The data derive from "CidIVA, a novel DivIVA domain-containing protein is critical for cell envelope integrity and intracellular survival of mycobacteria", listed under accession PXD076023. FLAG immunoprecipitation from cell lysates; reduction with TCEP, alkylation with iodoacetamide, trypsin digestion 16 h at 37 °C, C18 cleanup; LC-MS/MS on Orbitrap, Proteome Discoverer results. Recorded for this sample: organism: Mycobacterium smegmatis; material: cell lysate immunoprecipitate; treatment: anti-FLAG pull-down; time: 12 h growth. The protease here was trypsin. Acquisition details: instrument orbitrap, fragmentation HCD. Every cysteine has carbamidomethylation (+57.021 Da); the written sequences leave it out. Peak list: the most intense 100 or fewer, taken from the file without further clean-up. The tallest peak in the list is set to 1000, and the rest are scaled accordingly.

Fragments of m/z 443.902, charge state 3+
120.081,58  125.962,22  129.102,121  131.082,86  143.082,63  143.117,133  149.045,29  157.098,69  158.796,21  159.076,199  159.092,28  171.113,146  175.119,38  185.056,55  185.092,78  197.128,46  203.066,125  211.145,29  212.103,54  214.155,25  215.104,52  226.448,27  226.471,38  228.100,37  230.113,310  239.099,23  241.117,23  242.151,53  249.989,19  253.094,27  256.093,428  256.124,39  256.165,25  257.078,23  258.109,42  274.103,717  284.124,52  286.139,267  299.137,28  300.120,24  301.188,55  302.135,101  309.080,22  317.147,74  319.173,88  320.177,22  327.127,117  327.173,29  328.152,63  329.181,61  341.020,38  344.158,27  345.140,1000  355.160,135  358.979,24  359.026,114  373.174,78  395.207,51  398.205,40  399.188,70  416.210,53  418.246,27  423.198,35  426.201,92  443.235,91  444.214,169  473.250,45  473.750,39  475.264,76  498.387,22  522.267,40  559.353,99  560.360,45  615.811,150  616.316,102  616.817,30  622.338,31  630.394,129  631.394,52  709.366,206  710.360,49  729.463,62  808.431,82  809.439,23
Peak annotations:
immonium F	120.08
a2	129.10
b2	157.10
y1	175.12
y3	319.17
y3 isotope	320.18
y4	418.25
y9^2	473.25
y9^2 isotope	473.75
y5	475.26
b5	522.27
y12^2	615.81
y12^2 isotope	616.32
y12^2 2nd isotope	616.82
y6	622.34
y7	709.37
y8	808.43
y8 isotope	809.44
Matches:
1) VGLDHVSFGVGSR 90%
Intensity explained: 16%
Cleavages seen: 10 of 12